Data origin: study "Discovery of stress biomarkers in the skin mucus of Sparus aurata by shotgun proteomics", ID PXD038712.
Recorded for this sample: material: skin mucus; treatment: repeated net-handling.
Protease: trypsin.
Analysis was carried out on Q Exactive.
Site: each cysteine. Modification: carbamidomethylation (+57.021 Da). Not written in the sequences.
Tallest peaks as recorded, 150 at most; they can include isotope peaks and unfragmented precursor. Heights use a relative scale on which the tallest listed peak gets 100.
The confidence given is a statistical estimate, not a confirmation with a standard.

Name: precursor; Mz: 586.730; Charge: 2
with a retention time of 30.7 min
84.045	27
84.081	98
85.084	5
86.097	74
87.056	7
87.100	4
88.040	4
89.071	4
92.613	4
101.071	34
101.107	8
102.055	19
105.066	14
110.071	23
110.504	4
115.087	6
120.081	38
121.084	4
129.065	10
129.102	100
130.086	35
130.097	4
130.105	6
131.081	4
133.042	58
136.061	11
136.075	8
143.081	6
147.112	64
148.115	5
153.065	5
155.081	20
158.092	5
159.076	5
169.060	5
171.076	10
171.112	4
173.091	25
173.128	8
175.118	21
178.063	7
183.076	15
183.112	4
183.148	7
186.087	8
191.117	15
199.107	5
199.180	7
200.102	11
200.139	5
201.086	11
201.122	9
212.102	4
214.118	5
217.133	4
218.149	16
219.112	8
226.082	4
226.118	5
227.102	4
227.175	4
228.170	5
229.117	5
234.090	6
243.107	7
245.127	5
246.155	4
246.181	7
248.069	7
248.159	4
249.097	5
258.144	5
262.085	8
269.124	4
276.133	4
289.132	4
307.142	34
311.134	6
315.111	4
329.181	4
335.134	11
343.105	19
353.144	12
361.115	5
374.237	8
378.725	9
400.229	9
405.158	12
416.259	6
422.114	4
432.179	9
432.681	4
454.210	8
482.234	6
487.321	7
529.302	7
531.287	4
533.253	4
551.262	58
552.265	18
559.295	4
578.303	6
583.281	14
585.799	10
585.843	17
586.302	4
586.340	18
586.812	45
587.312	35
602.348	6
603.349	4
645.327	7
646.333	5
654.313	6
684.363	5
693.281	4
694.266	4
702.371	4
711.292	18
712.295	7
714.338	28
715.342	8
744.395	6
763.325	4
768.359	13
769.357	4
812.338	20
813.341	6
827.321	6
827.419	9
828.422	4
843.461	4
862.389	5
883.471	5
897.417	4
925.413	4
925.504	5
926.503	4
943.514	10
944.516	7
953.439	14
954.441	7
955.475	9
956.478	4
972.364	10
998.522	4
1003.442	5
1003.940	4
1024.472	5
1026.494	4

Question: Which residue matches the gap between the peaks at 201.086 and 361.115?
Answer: Between the peaks lies a gap of 160.029, matching cysteine (C) with carbamidomethylation, for which the residue mass is 160.031.

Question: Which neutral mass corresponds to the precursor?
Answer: It comes to 1171.445 Da, via (m/z − 1.00728) × 2.

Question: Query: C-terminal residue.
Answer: K, lysine.

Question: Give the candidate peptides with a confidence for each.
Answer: {"EACTCPFCK": 0.99}

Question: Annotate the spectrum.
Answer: imm(E-18) = 84.045; imm(K-17) = 84.081; imm(K-17)+i = 85.084; imm(K) = 101.107; a1 = 102.055; imm(F) = 120.081; imm(F)+i = 121.084; y1-18 = 129.102; y1-17 = 130.086; y1-18+i = 130.105; imm(C(cam)) = 133.042; y1 = 147.112; y1+i = 148.115; a2 = 173.091; b2-18 = 183.076; b2 = 201.086; y4^2 = 276.133; y2-18 = 289.132; y2 = 307.142; b3-18 = 343.105; b3 = 361.115; internal CPF = 405.158; internal CTC = 422.114; y3 = 454.210; y4-18 = 533.253; y4 = 551.262; y4+i = 552.265; y5-17 = 694.266; y5 = 711.292; y5+i = 712.295; y6 = 812.338; y6+i = 813.341; y7 = 972.364